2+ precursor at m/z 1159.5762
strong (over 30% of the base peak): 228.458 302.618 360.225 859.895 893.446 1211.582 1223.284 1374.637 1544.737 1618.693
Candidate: IVNTASTSGIYGNFGQANYAAAK
Assignment confidence: 60%
Observed mass: 2317.138 Da
Assigned peaks: 1374.637 = y13 | 1211.582 = y12 | 1544.737 = y15 | 360.225 = y4 | 893.446 = y9

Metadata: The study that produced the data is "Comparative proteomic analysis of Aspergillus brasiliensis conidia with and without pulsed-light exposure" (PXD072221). The origin of the sample is Aspergillus brasiliensis CBS 101740. Experimental condition: strain: CBS 101740; material: conidia; treatment: untreated control; dose: 0 J/cm2. Enzymatic digestion was performed using trypsin. Which instrument? Q Exactive HF.